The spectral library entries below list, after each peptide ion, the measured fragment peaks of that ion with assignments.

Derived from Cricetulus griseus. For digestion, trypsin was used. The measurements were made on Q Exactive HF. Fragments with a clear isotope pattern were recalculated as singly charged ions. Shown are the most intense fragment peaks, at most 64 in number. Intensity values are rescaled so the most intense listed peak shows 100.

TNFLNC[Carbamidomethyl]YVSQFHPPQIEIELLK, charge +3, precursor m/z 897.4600
147.113,8 <y1>
171.076,5
172.071,4
198.087,4 <b2-18>
199.071,4 <b2-17>
216.098,70 <b2>
233.164,9 <internal FL-28>
243.133,4 <internal IE>
257.140,4
260.197,9 <y2>
261.159,5 <internal FL>
275.080,7 <internal NC[Carbamidomethyl]>
277.118,4
318.144,9
346.135,6 <b3-17>
363.166,44 <b3>
373.280,7 <y3>
375.201,6 <internal NFL>
431.229,8
436.258,4 <internal PPQI>
438.143,9 <internal NC[Carbamidomethyl]Y>
445.169,4
476.252,4 <b4>
500.226,6 <internal SQFH>
502.324,7 <y4>
537.212,5 <internal NC[Carbamidomethyl]YV>
565.299,6 <internal PPQIE>
590.360,9
599.292,4
615.410,5 <y5>
642.284,5
646.354,8
678.385,5 <internal PPQIEI>
745.428,7
762.355,5
807.430,11
808.443,4
819.366,10
844.488,4
920.513,11
922.386,7
975.532,9
977.574,5
1033.594,12
1036.426,10
1064.510,7
1082.654,9 <y9>
1149.519,5
1179.700,100 <y10>
1306.641,10
1316.756,21 <y11>
1405.699,4
1463.821,8 <y12>
1541.789,14
1600.728,7
1678.919,36 <y14>
1777.985,17 <y15>
1941.049,20 <y16>
2101.083,20 <y17>
2198.094,9 <y18-17>
2215.119,35 <y18>
2328.213,12 <y19>
2329.187,7
2476.280,8
ID confidence: 99%